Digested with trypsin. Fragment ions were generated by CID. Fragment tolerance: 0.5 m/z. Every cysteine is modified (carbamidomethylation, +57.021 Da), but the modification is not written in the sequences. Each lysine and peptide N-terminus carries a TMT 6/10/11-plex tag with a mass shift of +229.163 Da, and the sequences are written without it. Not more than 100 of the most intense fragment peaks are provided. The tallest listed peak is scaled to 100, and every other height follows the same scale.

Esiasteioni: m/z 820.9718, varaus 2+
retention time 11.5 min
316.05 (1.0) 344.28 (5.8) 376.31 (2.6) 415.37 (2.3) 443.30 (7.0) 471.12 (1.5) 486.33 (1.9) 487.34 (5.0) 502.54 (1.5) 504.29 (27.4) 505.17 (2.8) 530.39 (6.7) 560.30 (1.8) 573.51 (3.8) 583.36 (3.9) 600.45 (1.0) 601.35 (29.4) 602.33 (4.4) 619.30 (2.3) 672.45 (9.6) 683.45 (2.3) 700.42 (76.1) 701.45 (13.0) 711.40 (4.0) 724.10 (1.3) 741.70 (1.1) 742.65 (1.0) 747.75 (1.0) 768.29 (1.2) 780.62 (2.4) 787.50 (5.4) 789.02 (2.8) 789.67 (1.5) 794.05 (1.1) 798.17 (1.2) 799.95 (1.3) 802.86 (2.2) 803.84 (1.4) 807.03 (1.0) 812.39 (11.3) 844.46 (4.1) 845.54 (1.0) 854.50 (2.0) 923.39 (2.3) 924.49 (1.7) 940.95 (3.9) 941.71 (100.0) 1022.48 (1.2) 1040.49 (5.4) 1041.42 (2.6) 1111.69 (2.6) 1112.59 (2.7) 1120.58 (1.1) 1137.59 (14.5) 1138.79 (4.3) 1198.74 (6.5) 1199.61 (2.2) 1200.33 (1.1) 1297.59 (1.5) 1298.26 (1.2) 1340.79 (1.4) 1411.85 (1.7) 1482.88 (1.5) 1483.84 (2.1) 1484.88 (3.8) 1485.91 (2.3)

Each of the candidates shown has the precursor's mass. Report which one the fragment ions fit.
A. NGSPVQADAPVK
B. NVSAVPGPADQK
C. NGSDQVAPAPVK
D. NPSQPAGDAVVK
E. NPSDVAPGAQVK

Candidate B: NVSAVPGPADQK.

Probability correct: 99%
Matched peaks: b1 (344.28), y1 (376.31), a2 (415.37), b2 (443.30), y2-NH3 (487.34), y2 (504.29), y2 M+1 (505.17), b3 (530.39), a4 (573.51), b4-H2O (583.36), b4 (601.35), y3 (619.30), a5 (672.45), b5-NH3 (683.45), b5 (700.42), b5 M+1 (701.45), y5 (787.50), y6 (844.46), y6 M+1 (845.54), b7 (854.50), y7 (941.71), y8 (1040.49), y8 M+1 (1041.42), y9 (1111.69), b10 (1137.59), b10 M+1 (1138.79), y10 (1198.74), y10 M+1 (1199.61)